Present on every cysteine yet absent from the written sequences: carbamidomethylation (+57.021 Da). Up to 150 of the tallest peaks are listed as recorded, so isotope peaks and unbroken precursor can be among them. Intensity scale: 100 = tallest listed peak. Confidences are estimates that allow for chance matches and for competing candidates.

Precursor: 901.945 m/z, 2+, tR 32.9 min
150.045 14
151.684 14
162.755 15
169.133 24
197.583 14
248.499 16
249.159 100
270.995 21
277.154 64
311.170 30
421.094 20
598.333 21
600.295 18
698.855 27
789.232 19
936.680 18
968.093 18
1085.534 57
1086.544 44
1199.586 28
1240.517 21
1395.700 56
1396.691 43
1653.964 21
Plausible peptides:
- YIMPVNPFENHKDAK | 0.90
Modifications: none | Calculated mass: 1801.8821 Da | Backbone bonds with an ion: 5 of 14 | From protein: Phospholipid/glycerol acyltransferase (Fjoh_0833, A5FLQ1) | Species: Flavobacterium johnsoniae | Measured neutral mass: 1801.875 Da
Assigned peaks: 598.333 [y5]; 1085.534 [y9]; 1199.586 [y10]; 600.295 [y10++]; 1395.700 [y12]; 277.154 [b2]; 249.159 [a2]; 311.170 [int. PVN]; 1086.544 [y9 isotope]

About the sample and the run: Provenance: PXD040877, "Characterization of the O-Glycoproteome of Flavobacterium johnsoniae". The sample originates from Flavobacterium johnsoniae UW101. The peptides come from proteins digested with trypsin. Spectra were acquired on Orbitrap Fusion Lumos.